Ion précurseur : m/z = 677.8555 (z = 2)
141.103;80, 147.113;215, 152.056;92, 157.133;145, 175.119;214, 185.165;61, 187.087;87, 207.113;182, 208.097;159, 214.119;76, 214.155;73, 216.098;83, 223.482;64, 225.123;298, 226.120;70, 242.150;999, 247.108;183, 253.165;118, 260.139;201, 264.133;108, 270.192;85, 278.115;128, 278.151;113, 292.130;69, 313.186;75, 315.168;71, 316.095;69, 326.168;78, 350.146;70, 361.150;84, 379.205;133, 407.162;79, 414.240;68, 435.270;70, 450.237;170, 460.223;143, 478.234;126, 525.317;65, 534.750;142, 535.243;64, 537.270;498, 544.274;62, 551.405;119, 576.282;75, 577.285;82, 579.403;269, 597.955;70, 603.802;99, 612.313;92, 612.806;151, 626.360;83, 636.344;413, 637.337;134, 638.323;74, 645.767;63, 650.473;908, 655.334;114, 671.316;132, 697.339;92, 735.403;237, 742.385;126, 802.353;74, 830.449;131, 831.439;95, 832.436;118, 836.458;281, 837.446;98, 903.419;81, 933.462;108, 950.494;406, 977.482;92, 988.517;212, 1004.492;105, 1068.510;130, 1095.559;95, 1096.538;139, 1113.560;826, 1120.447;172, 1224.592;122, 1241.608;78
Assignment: IQYNTVVSATMK
Chance of being right: 99%
PTMs: none
Theoretical neutral mass: 1353.6962 Da
Intensity explained: 47%
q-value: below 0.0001
Protein match: Leucine--tRNA ligase (leuS, Q1LJ30)
Residues: 734-745
Protein's organism: Cupriavidus metallidurans
Measured neutral mass: 1353.696 Da
Matched peaks: y1 = 147.113, y2 = 278.151, y3 = 379.205, y4 = 450.237, y5 = 537.270, y6 = 636.344, y7 = 735.403, y8 = 836.458, y9 = 950.494, y10 = 1113.560, y11 = 1241.608, b2 = 242.150, y9-NH3 = 933.462, y10-H2O = 1095.559, y10-NH3 = 1096.538, y11-NH3 = 1224.592, y11-H2O 2+ = 612.313, y11-NH3 2+ = 612.806, b2-NH3 = 225.123, a2 = 214.155, int NT = 216.098, int QY-CO = 264.133, int YN = 278.115, int QY = 292.130, int NTV = 315.168

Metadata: The sample was obtained from Cupriavidus metallidurans CH34. Ultrasonication, ultracentrifugation into soluble and membrane fractions, SP3 digestion with trypsin/Lys-C, C18 cleanup; 180 min nanoLC gradient, Orbitrap Exploris 480 with FAIMS, label-free. Digestion enzyme: trypsin. Instrument and fragmentation method: Orbitrap Exploris 480, HCD.